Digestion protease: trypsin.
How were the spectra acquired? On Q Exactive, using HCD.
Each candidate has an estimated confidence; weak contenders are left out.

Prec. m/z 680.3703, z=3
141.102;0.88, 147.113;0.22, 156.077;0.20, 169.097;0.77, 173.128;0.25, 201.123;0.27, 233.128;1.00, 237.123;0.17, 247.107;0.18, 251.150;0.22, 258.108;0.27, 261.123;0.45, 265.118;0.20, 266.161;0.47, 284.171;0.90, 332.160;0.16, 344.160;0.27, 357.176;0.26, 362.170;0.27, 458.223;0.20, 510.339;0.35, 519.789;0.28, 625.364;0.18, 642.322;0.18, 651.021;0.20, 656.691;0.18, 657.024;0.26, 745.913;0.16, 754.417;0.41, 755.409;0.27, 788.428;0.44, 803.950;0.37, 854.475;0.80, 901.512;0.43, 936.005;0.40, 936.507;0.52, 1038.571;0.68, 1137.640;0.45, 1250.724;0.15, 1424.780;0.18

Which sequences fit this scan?
APYTVEQIVHLYDLLHK
Match confidence: firm, 99%

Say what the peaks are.
147.113 [y1 +K]; 284.171 [y2 +H]; 510.339 [y4 +LL]; 625.364 [y5 +D]; 788.428 [y6 +Y]; 901.512 [y7 +L]; 1038.571 [y8 +H]; 519.789 [y8²⁺]; 1137.640 [y9 +V]; 1250.724 [y10 +I]; 754.417 [y12²⁺ +EQ]; 803.950 [y13²⁺ +V]; 854.475 [y14²⁺ +T]; 936.005 [y15²⁺ +Y]; 656.691 [y16³⁺ +P]; 169.097 [b2 +AP]; 332.160 [b3 +Y]; 266.161 [y2-H2O]; 141.102 [a2]; 173.128 [int TV-CO]; 201.123 [int TV]; 233.128 [int PY-CO]; 237.123 [int YT-CO]; 247.107 [int YT-H2O]; 251.150 [int HL]; 258.108 [int EQ]; 261.123 [int PY]; 265.118 [int YT]; 344.160 [int PYT-H2O]; 357.176 [int VEQ]; 362.170 [int PYT]; 458.223 [int TVEQ]; 657.024 [y16³⁺ iso1]; 936.507 [y15²⁺ iso1]